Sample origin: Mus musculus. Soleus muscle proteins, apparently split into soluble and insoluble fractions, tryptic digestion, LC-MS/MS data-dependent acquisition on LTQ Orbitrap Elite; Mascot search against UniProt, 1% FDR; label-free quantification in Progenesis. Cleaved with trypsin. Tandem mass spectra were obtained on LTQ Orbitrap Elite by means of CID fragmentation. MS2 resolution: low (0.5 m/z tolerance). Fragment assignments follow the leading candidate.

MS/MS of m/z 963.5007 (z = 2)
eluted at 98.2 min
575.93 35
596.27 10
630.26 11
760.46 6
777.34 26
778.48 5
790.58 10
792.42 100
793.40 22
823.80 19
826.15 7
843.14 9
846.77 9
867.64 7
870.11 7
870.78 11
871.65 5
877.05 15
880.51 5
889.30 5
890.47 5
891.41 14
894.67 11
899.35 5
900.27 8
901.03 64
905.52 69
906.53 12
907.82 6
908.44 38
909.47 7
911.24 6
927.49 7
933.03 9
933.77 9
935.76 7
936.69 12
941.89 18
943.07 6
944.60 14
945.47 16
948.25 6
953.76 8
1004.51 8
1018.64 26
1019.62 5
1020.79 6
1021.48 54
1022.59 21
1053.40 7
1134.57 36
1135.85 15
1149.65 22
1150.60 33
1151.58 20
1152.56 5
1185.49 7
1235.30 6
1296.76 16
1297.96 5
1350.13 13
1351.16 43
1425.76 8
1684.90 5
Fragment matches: y6 = 596.27 | y8 = 792.42 | y9 = 905.52 | y10 = 1018.64 | y11 = 1149.65 | y12 = 1296.76 | y13 = 1425.76 | y15 = 1684.90 | y15²⁺ = 843.14 | b5 = 630.26 | b6 = 777.34 | b7 = 908.44 | b8 = 1021.48 | b9 = 1134.57 | b6-NH3 = 760.46 | b7-H2O = 890.47 | b7-NH3 = 891.41 | b8-NH3 = 1004.51 | a7 = 880.51 | b6 13C = 778.48 | y8 13C = 793.40 | y9 13C = 906.53 | b7 13C = 909.47 | y10 13C = 1019.62 | b8 13C = 1022.59 | y12 13C = 1297.96
Candidate peptides:
- (cam)-LAMQEFMILPVGASSFK 50%
- LAM(cam)QEFMILPVGASSFK 15%
The fragments leave the site open.
Observed mass: 1924.987 Da